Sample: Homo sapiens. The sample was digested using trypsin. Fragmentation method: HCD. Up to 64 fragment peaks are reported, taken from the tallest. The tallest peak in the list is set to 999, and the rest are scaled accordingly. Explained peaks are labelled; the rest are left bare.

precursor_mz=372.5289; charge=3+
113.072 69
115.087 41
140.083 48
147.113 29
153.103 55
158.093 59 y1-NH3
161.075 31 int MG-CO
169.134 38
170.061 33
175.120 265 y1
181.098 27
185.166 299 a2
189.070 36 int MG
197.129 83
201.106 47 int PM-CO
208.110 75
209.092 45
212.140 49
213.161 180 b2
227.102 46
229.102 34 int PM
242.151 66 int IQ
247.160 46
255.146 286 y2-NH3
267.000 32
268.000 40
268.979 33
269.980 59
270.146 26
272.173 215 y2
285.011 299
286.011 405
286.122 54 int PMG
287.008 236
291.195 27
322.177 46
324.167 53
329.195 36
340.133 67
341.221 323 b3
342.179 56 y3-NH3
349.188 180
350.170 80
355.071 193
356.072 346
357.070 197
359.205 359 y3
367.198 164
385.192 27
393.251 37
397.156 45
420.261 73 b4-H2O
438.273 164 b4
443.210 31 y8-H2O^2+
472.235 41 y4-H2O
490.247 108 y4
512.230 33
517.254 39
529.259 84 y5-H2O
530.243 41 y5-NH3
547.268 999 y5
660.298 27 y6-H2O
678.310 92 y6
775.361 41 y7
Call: VIQPMGMSPR [near certain]
Mods: none | Calculated mass: 1114.5627 Da | Explained intensity: 54% | Bond coverage: 8 of 9 | Observed mass: 1114.565 Da | Order not fixed by the main ion series: V1-I2